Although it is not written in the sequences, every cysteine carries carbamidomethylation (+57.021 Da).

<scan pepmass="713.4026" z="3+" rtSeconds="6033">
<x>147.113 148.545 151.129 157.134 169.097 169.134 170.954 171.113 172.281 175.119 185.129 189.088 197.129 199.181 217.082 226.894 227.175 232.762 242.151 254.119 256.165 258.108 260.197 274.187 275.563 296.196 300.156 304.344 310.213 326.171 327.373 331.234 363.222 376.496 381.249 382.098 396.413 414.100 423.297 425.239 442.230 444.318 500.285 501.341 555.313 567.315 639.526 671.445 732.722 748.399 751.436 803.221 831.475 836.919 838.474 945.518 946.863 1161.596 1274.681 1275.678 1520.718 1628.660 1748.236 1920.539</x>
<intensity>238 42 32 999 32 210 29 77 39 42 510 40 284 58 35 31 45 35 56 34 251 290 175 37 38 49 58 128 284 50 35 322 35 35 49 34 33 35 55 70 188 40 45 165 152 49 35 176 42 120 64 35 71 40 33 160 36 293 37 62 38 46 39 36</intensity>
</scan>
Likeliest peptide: AIAADLPVLISENCGLGIALK
Confidence: confident
Chemical formula: C95H164N24O29S; Theoretical neutral mass: 2137.1817 Da; Precursor error: +2.0 ppm; Intensity explained: 79%; Backbone bonds with an ion: 15 of 20; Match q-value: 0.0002; Precursor neutral mass: 2137.186 Da; Stretches of unproven order: A1-I2, A4-D5, P7-V8, S11-E12, G15-L16
Marked peaks:
147.11 → y1
260.20 → y2
331.23 → y3
444.32 → y4
501.34 → y5
671.45 → y7
831.48 → y8
945.52 → y9
1161.60 → y11
1274.68 → y12
185.13 → b2
256.17 → b3
442.23 → b5
555.31 → b6
751.44 → b8
157.13 → a2
169.13 → int. PV-CO
171.11 → int. GL
189.09 → int. SE-CO
197.13 → int. PV
199.18 → int. LI-CO
217.08 → int. SE
227.18 → int. LI
242.15 → int. GIA
258.11 → int. AAD
300.16 → int. ADL
310.21 → int. LPV
326.17 → int. DLP
423.30 → int. LPVL
425.24 → int. DLPV

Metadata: Proteins were subjected to digestion with trypsin. Analysis was carried out on Q Exactive.